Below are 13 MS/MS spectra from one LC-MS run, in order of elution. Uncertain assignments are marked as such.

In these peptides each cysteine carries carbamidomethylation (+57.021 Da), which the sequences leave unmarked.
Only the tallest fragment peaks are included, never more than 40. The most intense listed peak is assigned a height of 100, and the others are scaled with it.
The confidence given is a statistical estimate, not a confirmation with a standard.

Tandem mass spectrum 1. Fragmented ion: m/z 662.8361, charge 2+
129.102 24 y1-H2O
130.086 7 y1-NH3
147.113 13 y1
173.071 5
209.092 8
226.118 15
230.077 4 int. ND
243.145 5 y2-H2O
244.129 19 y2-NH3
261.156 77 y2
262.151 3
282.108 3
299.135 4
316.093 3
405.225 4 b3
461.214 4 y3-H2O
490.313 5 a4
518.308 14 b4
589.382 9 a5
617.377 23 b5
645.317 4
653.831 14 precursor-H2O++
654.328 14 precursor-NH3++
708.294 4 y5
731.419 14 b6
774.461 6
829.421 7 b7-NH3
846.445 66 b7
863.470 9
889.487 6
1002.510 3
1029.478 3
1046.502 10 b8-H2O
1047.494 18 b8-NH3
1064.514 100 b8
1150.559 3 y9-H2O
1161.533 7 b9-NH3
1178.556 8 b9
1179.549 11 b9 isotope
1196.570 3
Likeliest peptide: RTFLVNDW(diox)NK, fairly confident
Modifications: dioxidation on W8
Calculated monoisotopic mass: 1323.6571 Da
Share of listed intensity explained: 87%
Cleavages seen: 7 of 9
Source protein: Secretion system C-terminal sorting domain-containing protein (Fjoh_2150, A5FHZ4)

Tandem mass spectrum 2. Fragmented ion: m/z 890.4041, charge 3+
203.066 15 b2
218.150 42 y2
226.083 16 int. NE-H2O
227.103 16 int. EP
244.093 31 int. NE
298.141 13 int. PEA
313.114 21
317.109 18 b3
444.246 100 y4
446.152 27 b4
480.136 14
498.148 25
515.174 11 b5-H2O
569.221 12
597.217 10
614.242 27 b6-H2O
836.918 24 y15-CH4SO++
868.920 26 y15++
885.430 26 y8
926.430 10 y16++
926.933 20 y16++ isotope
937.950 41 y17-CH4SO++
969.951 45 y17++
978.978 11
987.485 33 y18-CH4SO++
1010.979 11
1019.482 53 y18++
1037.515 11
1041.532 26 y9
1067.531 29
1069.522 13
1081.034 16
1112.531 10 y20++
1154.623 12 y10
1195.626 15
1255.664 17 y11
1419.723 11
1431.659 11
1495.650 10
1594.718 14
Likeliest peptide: SDNESVVSN(deam)GNM(ox)YTIRPNTEPEAK, fairly confident
Modifications: deamidation on N9 and oxidation on M12
Calculated monoisotopic mass: 2668.1923 Da
Share of listed intensity explained: 74%
Cleavages seen: 13 of 23
Source protein: YD repeat protein (Fjoh_2667, A5FDH9)

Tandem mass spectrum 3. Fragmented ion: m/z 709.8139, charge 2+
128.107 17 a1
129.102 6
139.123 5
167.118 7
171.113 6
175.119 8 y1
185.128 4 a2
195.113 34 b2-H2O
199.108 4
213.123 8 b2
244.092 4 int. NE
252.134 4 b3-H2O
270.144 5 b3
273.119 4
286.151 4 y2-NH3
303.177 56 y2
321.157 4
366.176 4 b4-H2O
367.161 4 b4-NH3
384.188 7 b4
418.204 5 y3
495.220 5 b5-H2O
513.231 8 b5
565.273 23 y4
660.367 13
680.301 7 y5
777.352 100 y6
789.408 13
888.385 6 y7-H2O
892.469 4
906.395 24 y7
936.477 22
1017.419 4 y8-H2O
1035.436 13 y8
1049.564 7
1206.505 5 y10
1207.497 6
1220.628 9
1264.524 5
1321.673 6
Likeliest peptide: (ac)-LGGNEEPDFDQR, leaning

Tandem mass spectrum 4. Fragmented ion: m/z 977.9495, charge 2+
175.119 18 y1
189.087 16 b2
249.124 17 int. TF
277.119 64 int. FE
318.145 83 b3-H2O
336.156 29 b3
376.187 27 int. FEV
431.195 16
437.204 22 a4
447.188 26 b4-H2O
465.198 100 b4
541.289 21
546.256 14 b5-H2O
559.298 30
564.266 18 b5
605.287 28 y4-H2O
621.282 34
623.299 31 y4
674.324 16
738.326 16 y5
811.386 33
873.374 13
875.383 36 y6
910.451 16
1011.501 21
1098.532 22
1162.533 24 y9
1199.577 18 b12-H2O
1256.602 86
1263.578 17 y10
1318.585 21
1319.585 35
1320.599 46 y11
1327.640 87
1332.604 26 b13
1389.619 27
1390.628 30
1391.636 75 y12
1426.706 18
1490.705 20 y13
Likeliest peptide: STFEVAGTSTVHDW(diox)VMR, tentative or STFEVAGTSTVHDWVM(diox)R, tentative
Positional isomers that this scan does not fully resolve.
Source protein: Lipid/polyisoprenoid-binding YceI-like domain-containing protein (Fjoh_1781, A5FJ05)

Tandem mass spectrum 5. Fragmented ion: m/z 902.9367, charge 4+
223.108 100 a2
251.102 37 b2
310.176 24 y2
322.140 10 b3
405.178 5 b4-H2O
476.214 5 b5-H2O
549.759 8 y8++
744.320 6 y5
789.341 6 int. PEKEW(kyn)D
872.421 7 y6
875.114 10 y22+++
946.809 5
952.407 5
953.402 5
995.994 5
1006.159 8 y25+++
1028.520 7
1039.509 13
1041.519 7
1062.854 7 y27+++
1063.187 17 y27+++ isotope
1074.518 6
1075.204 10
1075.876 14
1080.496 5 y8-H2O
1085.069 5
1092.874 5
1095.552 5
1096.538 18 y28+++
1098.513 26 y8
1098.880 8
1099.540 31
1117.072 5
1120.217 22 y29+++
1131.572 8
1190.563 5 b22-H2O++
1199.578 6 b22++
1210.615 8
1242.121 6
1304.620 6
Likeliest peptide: SYATAVDYDVRPTDRPGM(ox)SVISIPEKEW(kyn)DYK, doubtful or SYATAVDYDVRPTDRP(ox)GMSVISIPEKEW(kyn)DYK, doubtful
Positional isomers that this scan does not fully resolve.

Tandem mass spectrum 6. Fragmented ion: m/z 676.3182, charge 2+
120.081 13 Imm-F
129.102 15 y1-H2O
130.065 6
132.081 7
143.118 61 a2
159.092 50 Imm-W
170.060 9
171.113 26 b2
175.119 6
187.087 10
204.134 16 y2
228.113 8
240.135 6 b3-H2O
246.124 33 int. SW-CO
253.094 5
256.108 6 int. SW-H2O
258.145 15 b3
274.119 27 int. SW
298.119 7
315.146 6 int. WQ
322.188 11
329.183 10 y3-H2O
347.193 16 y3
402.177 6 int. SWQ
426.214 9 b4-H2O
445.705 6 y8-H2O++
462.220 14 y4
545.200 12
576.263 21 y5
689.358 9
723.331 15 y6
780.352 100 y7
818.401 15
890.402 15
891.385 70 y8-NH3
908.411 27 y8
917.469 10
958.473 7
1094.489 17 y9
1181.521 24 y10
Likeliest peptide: GISWQGFNDE(me)GK, fairly confident
Modifications: methylation on E10
Calculated monoisotopic mass: 1350.6204 Da
Share of listed intensity explained: 81%
Cleavages seen: 9 of 11
Source protein: Hypothetical lipoprotein (Fjoh_0405, A5FMX3)

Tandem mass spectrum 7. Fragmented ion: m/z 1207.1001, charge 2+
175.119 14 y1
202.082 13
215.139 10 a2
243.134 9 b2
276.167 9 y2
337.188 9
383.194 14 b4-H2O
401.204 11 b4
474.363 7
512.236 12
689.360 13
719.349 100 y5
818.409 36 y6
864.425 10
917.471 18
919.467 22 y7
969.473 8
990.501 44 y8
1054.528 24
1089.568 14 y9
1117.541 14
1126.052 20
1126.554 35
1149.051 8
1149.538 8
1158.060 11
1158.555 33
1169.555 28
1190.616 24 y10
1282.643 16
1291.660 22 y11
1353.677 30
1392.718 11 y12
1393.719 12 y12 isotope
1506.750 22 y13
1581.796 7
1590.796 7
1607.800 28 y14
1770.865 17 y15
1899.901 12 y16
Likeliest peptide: IEGTIEYTNTTTVATVPQW(diox)TR, fairly confident
Modifications: dioxidation on W19
Calculated monoisotopic mass: 2412.1809 Da
Share of listed intensity explained: 57%
Cleavages seen: 16 of 20
Source protein: Hypothetical lipoprotein (Fjoh_0263, A5FNB9)

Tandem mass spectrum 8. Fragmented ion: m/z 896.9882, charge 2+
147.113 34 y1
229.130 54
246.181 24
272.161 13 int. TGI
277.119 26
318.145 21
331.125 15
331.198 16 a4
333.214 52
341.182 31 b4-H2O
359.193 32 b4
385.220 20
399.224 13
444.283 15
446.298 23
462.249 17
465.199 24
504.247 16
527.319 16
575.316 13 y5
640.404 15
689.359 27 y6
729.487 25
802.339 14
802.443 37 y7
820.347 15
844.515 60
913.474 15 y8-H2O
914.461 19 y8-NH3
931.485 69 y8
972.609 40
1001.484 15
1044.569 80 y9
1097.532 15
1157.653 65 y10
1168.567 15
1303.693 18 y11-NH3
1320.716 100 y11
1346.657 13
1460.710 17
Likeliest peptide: LSTGIYLIELNNGKEK via the M+1 peak, fairly confident
Modifications: none
Calculated monoisotopic mass: 1790.9778 Da
Share of listed intensity explained: 49%
Cleavages seen: 9 of 15
Source protein: Peptidase family M4, thermolysin (Fjoh_0886, A5FLJ5)

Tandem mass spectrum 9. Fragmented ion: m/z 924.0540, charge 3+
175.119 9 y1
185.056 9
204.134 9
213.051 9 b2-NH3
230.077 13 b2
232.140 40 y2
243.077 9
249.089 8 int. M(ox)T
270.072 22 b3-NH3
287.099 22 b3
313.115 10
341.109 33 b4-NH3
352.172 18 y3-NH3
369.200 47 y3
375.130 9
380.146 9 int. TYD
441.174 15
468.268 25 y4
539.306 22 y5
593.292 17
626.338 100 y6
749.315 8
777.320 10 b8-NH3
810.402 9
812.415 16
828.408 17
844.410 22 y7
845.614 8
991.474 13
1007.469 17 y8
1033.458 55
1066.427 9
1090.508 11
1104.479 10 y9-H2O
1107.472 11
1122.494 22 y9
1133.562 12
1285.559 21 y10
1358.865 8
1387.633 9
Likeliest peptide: DNGALDAHWGAEM(ox)TYDYW(diox)SAVHGR, tentative or DNGALDAHW(ox)GAEMTYDYW(diox)SAVHGR, doubtful
Positional isomers that this scan does not fully resolve.
Source protein: Peptidase family M4, thermolysin (Fjoh_0886, A5FLJ5)

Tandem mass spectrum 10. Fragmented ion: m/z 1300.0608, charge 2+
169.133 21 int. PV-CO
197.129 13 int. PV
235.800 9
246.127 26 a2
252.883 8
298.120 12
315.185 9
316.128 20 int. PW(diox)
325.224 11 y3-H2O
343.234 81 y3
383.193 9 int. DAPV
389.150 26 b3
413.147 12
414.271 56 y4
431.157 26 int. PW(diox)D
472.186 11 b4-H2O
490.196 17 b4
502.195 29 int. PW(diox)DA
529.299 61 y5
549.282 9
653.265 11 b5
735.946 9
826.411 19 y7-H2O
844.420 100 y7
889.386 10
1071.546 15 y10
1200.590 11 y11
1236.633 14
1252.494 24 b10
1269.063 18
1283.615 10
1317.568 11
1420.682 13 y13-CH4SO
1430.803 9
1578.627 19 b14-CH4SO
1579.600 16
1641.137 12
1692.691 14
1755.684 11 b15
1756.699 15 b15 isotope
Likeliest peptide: CLDTYADFEHM(ox)EGGIPW(diox)DAPVK, tentative

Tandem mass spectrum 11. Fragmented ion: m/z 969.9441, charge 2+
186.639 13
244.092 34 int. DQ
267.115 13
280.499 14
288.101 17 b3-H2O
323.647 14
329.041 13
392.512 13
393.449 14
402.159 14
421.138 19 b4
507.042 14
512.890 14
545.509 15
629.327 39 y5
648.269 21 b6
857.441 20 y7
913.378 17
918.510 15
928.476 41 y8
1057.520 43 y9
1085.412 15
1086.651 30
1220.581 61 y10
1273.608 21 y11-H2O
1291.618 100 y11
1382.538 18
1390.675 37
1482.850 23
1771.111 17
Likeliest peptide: SSMDQVAYEALDTE(me)THK, fairly confident
Modifications: methylation on E14
Calculated monoisotopic mass: 1937.8677 Da
Share of listed intensity explained: 56%
Cleavages seen: 7 of 16
Source protein: Lipid/polyisoprenoid-binding YceI-like domain-containing protein (Fjoh_1781, A5FJ05)

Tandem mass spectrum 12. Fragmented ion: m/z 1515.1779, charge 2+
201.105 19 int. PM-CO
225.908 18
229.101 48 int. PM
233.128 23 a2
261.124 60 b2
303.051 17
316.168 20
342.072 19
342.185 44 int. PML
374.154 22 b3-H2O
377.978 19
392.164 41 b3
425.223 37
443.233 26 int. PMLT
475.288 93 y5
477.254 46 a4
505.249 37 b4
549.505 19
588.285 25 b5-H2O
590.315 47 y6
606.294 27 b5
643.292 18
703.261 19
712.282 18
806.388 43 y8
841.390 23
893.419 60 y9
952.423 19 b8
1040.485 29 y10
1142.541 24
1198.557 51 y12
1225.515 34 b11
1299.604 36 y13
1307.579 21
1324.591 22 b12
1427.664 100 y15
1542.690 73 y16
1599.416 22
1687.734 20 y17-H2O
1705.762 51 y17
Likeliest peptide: YPMLTSMQGTDVYN(deam)GATGTFSSEDGGTIK, fairly confident
Modifications: deamidation on N14
Calculated monoisotopic mass: 3028.3318 Da
Share of listed intensity explained: 79%
Cleavages seen: 16 of 28
Source protein: Candidate pectin or pectate lyase (Fjoh_1231, A5FKK5)

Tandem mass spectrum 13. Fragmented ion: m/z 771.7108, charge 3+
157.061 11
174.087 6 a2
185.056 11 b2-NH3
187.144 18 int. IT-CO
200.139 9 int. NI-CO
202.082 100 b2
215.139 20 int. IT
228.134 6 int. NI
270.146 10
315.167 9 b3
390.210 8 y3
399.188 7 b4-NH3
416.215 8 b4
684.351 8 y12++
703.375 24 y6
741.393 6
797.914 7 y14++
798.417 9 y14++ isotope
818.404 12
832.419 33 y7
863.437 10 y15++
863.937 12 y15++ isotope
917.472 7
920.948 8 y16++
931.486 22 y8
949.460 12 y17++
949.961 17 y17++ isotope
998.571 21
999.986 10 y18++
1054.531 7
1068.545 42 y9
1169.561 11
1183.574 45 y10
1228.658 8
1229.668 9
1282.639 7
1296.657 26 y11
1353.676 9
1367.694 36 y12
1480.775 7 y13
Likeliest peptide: SNITGDMNIAIDHVEGE(me)LTNR, fairly confident
Modifications: methylation on E17
Calculated monoisotopic mass: 2312.1067 Da
Share of listed intensity explained: 82%
Cleavages seen: 15 of 20
Source protein: T9SS type A sorting domain-containing protein (Fjoh_3108, A5FF99)

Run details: Sample origin: Flavobacterium johnsoniae UW101. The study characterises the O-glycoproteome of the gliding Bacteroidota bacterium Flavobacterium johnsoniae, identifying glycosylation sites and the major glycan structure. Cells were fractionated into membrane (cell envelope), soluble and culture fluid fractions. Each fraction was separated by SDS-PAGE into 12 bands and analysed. Sample conditions: strain: UW101; extract: SDS-PAGE gel bands, trypsin digest. Digestion of the proteins employed trypsin. The spectra were recorded on Orbitrap Fusion Lumos.